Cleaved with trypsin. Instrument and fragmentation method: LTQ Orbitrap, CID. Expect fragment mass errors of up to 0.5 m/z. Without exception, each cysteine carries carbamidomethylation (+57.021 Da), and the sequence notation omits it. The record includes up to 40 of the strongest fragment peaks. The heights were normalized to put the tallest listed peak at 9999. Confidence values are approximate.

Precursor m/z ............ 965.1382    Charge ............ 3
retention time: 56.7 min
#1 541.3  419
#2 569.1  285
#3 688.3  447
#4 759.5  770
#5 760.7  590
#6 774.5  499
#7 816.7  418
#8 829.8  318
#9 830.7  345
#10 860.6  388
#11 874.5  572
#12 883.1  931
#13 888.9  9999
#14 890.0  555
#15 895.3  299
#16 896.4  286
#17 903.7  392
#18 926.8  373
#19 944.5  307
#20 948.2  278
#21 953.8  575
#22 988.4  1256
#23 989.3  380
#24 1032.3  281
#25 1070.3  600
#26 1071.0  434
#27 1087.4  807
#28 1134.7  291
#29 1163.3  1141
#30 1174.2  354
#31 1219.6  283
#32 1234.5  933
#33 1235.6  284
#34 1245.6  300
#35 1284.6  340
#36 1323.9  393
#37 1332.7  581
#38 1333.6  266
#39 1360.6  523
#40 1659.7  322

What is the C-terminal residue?
Arginine, written R.

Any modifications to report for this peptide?
Modifications to report: none.

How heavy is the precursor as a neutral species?
Mass (neutral) 2892.393 Da, computed as (m/z − 1.00728) × 3.

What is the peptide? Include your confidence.
NDPELGKYWASLGDLFVNDAFGTAHR
Estimated confidence: secure, 99%
Lower-ranked matches: none found

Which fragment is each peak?
541.3: y5
569.1: b5
688.3: y6
759.5: y7
830.7: b15++
860.6: y16++
874.5: y8
883.1: y24-H2O+++ or y24-NH3+++
888.9: y24+++
944.5: b17-H2O++
953.8: b17++
988.4: y9
1087.4: y10
1134.7: y20++
1163.3: y21++
1219.6: y22++
1234.5: y11
1235.6: y11 13C
1332.7: y24++
1659.7: b15

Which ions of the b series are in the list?
b5, b15 and b17.

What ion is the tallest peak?
Ion: y24+++. m/z: 888.9. Corresponds to the last 24 residues (PELGKYWASLGDLFVNDAFGTAHR), charge 3+.